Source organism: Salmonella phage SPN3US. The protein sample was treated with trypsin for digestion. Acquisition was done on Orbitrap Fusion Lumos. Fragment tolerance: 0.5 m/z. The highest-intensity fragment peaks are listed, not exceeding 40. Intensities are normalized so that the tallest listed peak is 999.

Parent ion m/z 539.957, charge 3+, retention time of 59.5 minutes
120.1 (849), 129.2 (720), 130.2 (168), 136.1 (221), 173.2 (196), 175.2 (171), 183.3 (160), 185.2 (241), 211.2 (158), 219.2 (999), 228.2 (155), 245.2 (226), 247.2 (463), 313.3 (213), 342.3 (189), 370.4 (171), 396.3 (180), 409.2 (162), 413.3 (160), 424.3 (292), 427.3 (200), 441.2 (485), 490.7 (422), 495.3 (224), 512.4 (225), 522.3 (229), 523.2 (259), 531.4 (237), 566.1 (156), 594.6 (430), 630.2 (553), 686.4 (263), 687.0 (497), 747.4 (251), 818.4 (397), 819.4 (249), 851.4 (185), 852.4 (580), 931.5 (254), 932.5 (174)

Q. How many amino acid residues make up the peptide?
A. 15 residues.

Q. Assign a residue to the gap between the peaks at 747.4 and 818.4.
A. The gap equals 71.0 and corresponds to alanine (A), which has a residue mass of 71.0.

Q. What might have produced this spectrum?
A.
1. FVLAGAQLAEEDKAR, confident, 99%

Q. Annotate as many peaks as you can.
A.
| m/z | ion |
|---|---|
| 175.2 | y1 |
| 747.4 | y6 |
| 818.4 | y7 |
| 931.5 | y8 |
| 566.1 | y10++ |
| 594.6 | y11++ |
| 630.2 | y12++ |
| 686.4 | y13++ |
| 247.2 | b2 |
| 687.0 | b13++ |
| 228.2 | y2-H2O |
| 342.3 | b3-H2O |
| 413.3 | b4-H2O |
| 427.3 | b9-H2O++ |
| 219.2 | a2 |
| 120.1 | Imm-F |
| 819.4 | y7 iso1 |
| 932.5 | y8 iso1 |

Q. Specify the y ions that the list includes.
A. y1, y6, y7, y8, y10, y11, y12 and y13.